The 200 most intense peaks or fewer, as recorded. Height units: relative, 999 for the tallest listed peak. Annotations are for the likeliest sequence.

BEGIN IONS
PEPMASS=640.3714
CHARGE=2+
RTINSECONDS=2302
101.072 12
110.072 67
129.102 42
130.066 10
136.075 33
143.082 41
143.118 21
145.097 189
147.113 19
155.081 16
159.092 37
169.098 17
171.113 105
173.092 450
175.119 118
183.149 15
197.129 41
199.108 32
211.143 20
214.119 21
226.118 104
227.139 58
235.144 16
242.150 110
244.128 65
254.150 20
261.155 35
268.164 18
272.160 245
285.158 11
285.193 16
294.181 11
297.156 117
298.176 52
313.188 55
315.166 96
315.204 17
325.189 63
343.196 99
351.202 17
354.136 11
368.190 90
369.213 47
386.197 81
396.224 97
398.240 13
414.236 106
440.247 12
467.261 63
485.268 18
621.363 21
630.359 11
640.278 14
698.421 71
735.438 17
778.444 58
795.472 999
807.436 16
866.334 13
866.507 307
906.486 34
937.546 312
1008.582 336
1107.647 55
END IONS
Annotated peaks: 175.119 y1; 698.421 y6; 795.472 y7; 398.240 y7 2+; 866.507 y8; 937.546 y9; 1008.582 y10; 1107.647 y11; 173.092 b2; 272.160 b3; 343.196 b4; 414.236 b5; 485.268 b6; 778.444 b9; 155.081 b2-H2O; 254.150 b3-H2O; 325.189 b4-H2O; 396.224 b5-H2O; 467.261 b6-H2O; 145.097 a2; 315.204 a4; 143.082 internal-AA; 143.118 internal-AV-CO; 169.098 internal-AP; 171.113 internal-AV; 197.129 internal-PV; 214.119 internal-AAA; 242.150 internal-AVA; 294.181 internal-PPV; 313.188 internal-AVAA; 621.363 internal-PPVVVE
Candidate sequences:
#1 TAVAAAPPVVVER (almost certain, 99%)
Elemental formula: C57H98N16O17; Calculated mass: 1278.7296 Da; Explained intensity: 77%; Residues the ladder does not order: T1-A2, P8-V9, V10-E12

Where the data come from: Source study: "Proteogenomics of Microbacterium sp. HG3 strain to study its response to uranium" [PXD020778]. The sample under study is from Microbacterium sp. The sample: strain: HG3. enzyme=trypsin. The instrument in this experiment was Q Exactive HF.